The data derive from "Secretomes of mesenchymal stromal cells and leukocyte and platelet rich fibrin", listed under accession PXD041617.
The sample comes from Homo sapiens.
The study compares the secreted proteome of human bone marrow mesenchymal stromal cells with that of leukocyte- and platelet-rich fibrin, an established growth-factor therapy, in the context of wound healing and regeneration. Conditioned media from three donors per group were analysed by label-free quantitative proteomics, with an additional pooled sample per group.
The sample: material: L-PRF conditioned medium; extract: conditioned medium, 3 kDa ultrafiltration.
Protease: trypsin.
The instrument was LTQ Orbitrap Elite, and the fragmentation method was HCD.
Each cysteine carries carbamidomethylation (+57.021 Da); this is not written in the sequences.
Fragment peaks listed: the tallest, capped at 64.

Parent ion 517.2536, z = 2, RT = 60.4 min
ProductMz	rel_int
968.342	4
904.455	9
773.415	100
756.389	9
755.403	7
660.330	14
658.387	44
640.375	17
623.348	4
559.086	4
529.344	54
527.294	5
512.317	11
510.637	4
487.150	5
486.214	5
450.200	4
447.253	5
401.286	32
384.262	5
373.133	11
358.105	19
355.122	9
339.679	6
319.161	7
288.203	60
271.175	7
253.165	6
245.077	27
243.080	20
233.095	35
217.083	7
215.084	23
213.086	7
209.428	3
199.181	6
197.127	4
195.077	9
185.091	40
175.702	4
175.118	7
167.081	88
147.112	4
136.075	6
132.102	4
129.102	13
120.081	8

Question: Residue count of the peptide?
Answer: 8 amino acid residues.

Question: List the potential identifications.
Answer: EMDEQIRL
ID confidence: confident
Alternatives: none

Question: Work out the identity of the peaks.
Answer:
ion	m/z
y6	773.415
y2	288.203
y4	529.344
y5	658.387
a2	233.095
y3	401.286
int(DE)	245.077
b2-H2O	243.080
b3-H2O	358.105
y5-H2O	640.375
y4-NH3	512.317
int(DEQ)	373.133
y7	904.455
y6-NH3	756.389
int(DEQ-H2O)	355.122
int(DE-CO)	217.083
y6-H2O	755.403
y2-NH3	271.175
b4-H2O	487.150
y3-NH3	384.262
int(EQIR)	527.294
y1	132.102

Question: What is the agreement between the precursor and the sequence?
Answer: The m/z should be 517.2528 in theory, so the error is +1.6 ppm.

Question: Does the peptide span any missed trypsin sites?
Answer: After R7; 1 in total.

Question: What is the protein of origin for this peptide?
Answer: Isoform 2 of Tropomyosin alpha-3 chain (TPM3, P06753-2), residues 156 to 163 (not unique: other genes encoding it, 1).